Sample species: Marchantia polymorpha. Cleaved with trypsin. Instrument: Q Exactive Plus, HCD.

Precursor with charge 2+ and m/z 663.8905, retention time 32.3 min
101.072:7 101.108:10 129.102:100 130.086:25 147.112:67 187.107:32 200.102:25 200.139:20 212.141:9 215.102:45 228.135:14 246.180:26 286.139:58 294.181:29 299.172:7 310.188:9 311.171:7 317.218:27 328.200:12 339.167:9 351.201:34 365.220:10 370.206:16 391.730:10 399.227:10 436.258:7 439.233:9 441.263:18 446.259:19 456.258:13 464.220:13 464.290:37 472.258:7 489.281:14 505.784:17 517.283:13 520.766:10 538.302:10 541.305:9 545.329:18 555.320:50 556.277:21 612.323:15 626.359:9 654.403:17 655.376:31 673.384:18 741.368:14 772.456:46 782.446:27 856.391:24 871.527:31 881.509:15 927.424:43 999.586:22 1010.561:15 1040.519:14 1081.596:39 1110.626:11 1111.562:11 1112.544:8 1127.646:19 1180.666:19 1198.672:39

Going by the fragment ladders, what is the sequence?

Neutral precursor mass: 1325.766 Da, from m/z 663.8905 at charge 2+.

Beginning at water plus a proton (19.018), read the y ions from the C-terminus:
y1 147.112: +128.094 = K
y2 246.180: +99.068 = V
y3 317.218: +71.038 = A
y4 446.259: +129.041 = E
y5 545.329: +99.070 = V
y6 673.384: +128.055 = Q
y7 772.456: +99.072 = V
y8 871.527: +99.071 = V
y9 999.586: +128.059 = Q
y10 1127.646: +128.060 = Q
y11 1198.672: +71.026 = A
Between the last y ion and the whole peptide (MH+): 128.10 = K

b series read N-terminus first; origin at a proton (1.007):
b2 200.139: +199.132 = a gap that could be A + K
b3 328.200: +128.061 = Q
b4 456.258: +128.058 = Q
b5 555.320: +99.062 = V
b6 654.403: +99.083 = V
b7 782.446: +128.043 = Q
b8 881.509: +99.063 = V
b9 1010.561: +129.052 = E
b10 1081.596: +71.035 = A
b11 1180.666: +99.070 = V
Remainder from the last b ion to MH+ minus water: 128.10 = K

The matched sequence, KAQQVVQVEAVK, has a theoretical mass of 1325.767 Da.

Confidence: very strong, 99%
Peak assignments:
y1+ +K: 147.112
y2+ +V: 246.180
y3+ +A: 317.218
y4+ +E: 446.259
y5+ +V: 545.329
y6+ +Q: 673.384
y7+ +V: 772.456
y8+ +V: 871.527
y8++: 436.258
y9+ +Q: 999.586
y10+ +Q: 1127.646
y11+ +A: 1198.672
b2+ +KA: 200.139
b3+ +Q: 328.200
b4+ +Q: 456.258
b5+ +V: 555.320
b6+ +V: 654.403
b7+ +Q: 782.446
b7++: 391.730
b8+ +V: 881.509
b8++: 441.263
b9+ +E: 1010.561
b9++: 505.784
b10+ +A: 1081.596
b10++: 541.305
b11+ +V: 1180.666
y1-H2O+: 129.102
y1-NH3+: 130.086
y10-NH3+: 1110.626
b3-H2O+: 310.188
b3-NH3+: 311.171
b4-NH3+: 439.233
b5-NH3+: 538.302
a1+: 101.108
prec-NH3++: 655.376
int AQ: 200.102
int QV: 228.135
immonium Q: 101.072
Probable co-eluting peptide: DVALADEHASAAR (2+, m/z 663.32): b2+ 215.102, b3+ 286.139, y6+ 612.323, y8+ 856.391, y9+ 927.424